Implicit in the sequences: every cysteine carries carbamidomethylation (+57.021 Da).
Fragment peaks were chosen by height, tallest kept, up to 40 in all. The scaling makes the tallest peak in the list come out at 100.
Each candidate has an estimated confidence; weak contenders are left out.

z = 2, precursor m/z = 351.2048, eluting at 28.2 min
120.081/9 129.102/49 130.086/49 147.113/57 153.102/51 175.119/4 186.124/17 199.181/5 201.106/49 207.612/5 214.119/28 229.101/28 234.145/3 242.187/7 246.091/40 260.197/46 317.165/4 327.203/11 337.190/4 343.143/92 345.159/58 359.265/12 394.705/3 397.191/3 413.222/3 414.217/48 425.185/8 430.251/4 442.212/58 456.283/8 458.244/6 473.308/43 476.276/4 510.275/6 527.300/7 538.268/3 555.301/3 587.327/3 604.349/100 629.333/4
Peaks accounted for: y1 = 147.113; y2 = 260.197; y3 = 359.265; y4 = 473.308; y5 = 604.349; b2 = 229.101; b3 = 343.143; b4 = 442.212; b5 = 555.301; y1-H2O = 129.102; y1-NH3 = 130.086; y2-H2O = 242.187; y4-NH3 = 456.283; y5-NH3 = 587.327; b4-NH3 = 425.185; b5-NH3 = 538.268; a2 = 201.106; a4 = 414.217; a5 = 527.300; NV-CO internal = 186.124; NV internal = 214.119; MN internal = 246.091; NVL internal = 327.203; MNV internal = 345.159; MNVL internal = 458.244
Shortlist:
1) PMNVLK | 0.99
Calculated mass: 700.3942 Da; Error: +1.2 ppm; Share of listed intensity explained: 88%; Cleavages seen: 5 of 5; Order not shown by the fragments: none

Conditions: The sample derives from Homo sapiens. Peptides were produced with trypsin as the protease. These are HCD spectra.